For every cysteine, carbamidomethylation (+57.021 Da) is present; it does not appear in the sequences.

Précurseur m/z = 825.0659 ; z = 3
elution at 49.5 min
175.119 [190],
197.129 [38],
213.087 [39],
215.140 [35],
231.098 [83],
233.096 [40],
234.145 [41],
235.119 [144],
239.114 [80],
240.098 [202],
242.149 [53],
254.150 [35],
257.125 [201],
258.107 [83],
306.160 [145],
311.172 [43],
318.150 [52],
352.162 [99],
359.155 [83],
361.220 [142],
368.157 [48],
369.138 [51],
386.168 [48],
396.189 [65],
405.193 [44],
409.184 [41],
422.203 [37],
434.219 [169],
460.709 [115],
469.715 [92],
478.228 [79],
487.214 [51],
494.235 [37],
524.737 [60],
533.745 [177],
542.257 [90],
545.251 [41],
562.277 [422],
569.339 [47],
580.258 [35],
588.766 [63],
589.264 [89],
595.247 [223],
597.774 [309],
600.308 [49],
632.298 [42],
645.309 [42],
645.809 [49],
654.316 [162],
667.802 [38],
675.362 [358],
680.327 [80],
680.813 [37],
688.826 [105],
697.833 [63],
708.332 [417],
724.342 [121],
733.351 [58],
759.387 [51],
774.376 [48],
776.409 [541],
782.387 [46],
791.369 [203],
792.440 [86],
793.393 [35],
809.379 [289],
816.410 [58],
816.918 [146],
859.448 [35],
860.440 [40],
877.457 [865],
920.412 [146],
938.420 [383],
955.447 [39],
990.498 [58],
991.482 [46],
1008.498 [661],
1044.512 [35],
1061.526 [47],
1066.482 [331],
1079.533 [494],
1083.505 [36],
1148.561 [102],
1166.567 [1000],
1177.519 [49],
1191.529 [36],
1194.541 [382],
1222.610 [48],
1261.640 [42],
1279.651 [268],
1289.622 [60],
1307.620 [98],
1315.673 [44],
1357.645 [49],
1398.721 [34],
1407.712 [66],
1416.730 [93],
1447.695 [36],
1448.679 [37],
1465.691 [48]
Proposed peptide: DVHGGEITEQQLSAMTTIQQMR
Confidence in the match: 0.99
Molecular formula: C101H169N31O37S2
Calculated mass: 2472.1737 Da
Explained intensity: 84%
Backbone bonds with an ion: 18 of 21
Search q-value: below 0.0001
Organism: Photorhabdus laumondii
Residues whose order the peaks leave open: D1-H3, G5-E6
Peaks accounted for: 175.119 [y1], 306.160 [y2], 434.219 [y3], 562.277 [y4], 675.362 [y5], 776.409 [y6], 877.457 [y7], 1008.498 [y8], 1079.533 [y9], 1166.567 [y10], 1279.651 [y11], 1407.712 [y12], 1061.526 [y19²⁺], 352.162 [b3], 409.184 [b4], 595.247 [b6], 708.332 [b7], 809.379 [b8], 405.193 [b8²⁺], 938.420 [b9], 469.715 [b9²⁺], 1066.482 [b10], 533.745 [b10²⁺], 1194.541 [b11], 597.774 [b11²⁺], 1307.620 [b12], 654.316 [b12²⁺], 697.833 [b13²⁺], 1465.691 [b14], 733.351 [b14²⁺], 545.251 [y4-NH3], 759.387 [y6-NH3], 859.448 [y7-H2O], 1148.561 [y10-H2O], 1261.640 [y11-H2O], 791.369 [b8-H2O], 396.189 [b8-H2O²⁺], 920.412 [b9-H2O], 460.709 [b9-H2O²⁺], 524.737 [b10-H2O²⁺], 1177.519 [b11-NH3], 588.766 [b11-H2O²⁺], 589.264 [b11-NH3²⁺], 1289.622 [b12-H2O], 645.309 [b12-H2O²⁺], 645.809 [b12-NH3²⁺], 688.826 [b13-H2O²⁺], 1447.695 [b14-H2O], 1448.679 [b14-NH3], 724.342 [b14-H2O²⁺], 680.327 [a7], 197.129 [int IT-H2O], 213.087 [int TE-H2O], 215.140 [int IT], 231.098 [int TE], 233.096 [int MT], 240.098 [int EQ-H2O], 242.149 [int QL], 257.125 [int QQ], 258.107 [int EQ], 359.155 [int TEQ], 368.157 [int EQQ-H2O], 386.168 [int EQQ], 487.214 [int TEQQ]

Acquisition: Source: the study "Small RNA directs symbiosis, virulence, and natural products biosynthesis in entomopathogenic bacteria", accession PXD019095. Sampled organism(s): Photorhabdus laumondii. Proteins were proteolysed with trypsin. These spectra were measured on Q Exactive.